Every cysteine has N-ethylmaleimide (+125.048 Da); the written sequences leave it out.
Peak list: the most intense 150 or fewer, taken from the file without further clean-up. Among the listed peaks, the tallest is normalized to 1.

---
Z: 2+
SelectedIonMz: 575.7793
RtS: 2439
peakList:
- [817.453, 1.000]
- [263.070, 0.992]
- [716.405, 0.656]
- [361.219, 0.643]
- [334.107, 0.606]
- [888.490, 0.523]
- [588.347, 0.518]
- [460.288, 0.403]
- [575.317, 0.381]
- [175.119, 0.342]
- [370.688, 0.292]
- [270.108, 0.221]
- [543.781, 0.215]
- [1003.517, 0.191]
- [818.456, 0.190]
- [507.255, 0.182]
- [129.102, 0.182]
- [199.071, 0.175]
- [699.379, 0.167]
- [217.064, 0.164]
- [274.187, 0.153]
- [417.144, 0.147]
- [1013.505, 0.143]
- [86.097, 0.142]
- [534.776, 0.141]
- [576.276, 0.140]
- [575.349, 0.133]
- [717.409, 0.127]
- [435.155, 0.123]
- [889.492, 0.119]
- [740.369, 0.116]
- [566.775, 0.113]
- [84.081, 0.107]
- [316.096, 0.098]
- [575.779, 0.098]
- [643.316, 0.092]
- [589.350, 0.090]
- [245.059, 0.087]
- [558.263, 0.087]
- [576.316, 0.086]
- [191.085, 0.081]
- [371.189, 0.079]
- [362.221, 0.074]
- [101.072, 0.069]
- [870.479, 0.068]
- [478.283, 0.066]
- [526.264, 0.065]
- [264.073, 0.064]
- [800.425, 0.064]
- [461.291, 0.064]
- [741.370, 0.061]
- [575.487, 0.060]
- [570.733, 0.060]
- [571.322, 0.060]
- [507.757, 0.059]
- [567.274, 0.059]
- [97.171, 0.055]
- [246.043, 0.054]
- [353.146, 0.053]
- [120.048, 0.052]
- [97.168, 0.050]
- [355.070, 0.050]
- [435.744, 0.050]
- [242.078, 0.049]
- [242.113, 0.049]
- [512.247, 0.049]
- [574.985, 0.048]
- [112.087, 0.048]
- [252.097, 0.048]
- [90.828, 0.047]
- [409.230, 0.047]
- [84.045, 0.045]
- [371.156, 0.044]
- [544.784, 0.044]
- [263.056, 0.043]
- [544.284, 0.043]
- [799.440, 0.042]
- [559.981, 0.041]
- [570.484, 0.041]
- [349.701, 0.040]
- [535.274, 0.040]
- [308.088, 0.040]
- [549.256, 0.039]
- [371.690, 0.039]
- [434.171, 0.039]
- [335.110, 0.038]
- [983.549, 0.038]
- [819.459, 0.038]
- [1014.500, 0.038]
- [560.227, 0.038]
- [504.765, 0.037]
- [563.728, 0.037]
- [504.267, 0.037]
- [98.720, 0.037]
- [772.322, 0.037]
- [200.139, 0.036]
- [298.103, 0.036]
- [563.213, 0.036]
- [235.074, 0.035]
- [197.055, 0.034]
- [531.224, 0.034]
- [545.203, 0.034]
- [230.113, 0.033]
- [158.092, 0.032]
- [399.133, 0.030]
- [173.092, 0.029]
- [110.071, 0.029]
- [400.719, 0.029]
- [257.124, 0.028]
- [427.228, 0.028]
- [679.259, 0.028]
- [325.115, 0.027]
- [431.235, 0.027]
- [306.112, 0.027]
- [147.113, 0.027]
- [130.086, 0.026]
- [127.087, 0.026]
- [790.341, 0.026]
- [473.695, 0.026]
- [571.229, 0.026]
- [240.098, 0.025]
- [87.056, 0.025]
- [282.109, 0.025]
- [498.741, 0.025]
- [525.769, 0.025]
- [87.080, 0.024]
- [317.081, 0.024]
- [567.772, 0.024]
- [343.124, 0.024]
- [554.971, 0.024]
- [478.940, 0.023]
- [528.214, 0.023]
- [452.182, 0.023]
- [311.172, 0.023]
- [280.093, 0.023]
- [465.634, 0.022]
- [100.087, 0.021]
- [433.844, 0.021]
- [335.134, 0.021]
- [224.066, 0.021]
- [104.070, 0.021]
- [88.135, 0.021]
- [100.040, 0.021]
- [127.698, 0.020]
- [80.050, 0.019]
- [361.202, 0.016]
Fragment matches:
175.119	y1
274.187	y2
361.219	y3
460.288	y4
588.347	y5
716.405	y6
817.453	y7
409.230	y7^2
888.490	y8
1003.517	y9
263.070	b2
334.107	b3
435.155	b4
563.213	b5
790.341	b7
158.092	y1-17
571.322	y5-17
699.379	y6-17
349.701	y6-18^2
799.440	y7-18
800.425	y7-17
400.719	y7-17^2
870.479	y8-18
435.744	y8-18^2
199.071	b2-64
245.059	b2-18
270.108	b3-64
316.096	b3-18
371.156	b4-64
417.144	b4-18
545.203	b5-18
772.322	b7-18
120.048	a1
235.074	a2
306.112	a3
543.781	precursor-64^2
566.775	precursor-18^2
575.779	precursor^2
173.092	AT internal
230.113	TQ internal
257.124	QQ internal
84.045	Imm-Q-17
101.072	Imm-Q
112.087	Imm-R-17
264.073	b2 M+1
335.110	b3 M+1
362.221	y3 M+1
461.291	y4 M+1
544.284	precursor-64^2 M+1
544.784	precursor-64^2 M+2
567.274	precursor-18^2 M+1
567.772	precursor-18^2 M+2
576.276	precursor^2 M+1
589.350	y5 M+1
717.409	y6 M+1
818.456	y7 M+1
819.459	y7 M+2
889.492	y8 M+1
Top hit: M(+15.99)DATQQVSVR (very strong, 99%)
Theoretical neutral mass: 1149.5448 Da
Mass error: -0.7 ppm
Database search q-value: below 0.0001
Stretches of unproven order: none

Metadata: The sample was taken from Drosophila melanogaster. The sample: strain: S2R+; material: cells; genotype: control knockdown (lacZ dsRNA). Peptides were generated by digestion with trypsin. Which instrument and fragmentation? Q Exactive Plus and HCD.